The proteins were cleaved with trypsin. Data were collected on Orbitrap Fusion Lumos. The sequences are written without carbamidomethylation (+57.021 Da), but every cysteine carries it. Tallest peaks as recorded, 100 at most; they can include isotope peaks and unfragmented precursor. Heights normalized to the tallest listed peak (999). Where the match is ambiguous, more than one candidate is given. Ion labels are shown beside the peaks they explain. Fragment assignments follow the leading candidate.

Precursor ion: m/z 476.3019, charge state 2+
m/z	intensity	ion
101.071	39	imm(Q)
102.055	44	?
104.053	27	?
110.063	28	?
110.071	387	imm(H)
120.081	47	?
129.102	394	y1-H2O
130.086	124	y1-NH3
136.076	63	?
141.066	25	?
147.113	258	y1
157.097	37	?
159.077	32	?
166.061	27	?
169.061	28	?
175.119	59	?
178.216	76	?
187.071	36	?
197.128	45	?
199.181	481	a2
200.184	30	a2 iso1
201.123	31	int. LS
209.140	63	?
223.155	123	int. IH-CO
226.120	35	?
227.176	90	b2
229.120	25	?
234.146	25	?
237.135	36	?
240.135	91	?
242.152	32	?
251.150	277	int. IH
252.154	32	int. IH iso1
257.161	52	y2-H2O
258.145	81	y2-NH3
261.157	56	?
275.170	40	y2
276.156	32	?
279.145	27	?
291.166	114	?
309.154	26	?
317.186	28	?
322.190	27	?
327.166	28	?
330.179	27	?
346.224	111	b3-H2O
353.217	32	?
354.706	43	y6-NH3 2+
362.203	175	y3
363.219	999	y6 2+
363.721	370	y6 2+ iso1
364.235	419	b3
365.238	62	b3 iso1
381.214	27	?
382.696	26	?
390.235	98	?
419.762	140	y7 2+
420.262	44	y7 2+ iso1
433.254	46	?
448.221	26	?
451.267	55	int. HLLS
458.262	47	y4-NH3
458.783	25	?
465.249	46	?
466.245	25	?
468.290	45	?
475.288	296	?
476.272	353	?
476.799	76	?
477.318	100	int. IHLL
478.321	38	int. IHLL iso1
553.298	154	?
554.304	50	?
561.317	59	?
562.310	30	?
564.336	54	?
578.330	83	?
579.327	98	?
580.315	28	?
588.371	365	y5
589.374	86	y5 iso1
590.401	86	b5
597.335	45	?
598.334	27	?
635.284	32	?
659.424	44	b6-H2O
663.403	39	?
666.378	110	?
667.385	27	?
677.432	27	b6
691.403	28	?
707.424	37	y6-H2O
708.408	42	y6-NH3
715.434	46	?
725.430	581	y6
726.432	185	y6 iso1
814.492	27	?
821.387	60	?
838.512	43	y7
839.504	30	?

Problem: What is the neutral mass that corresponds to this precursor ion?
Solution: The value is 950.589 Da, the product of (m/z − 1.00728) and 2.

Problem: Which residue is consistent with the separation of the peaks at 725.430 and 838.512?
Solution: Observed difference: 113.082. Matching residue: leucine or isoleucine (L/I). Residue mass: 113.084.

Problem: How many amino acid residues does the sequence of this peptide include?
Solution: 8 residues in total.

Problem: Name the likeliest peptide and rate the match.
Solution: LIHLLSQK (99%)

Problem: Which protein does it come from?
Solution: Patatin-like phospholipase domain-containing protein 6 (PNPLA6, Q8IY17), residues 742 to 749.

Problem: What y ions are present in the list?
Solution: y1, y2, y3, y5, y6 and y7.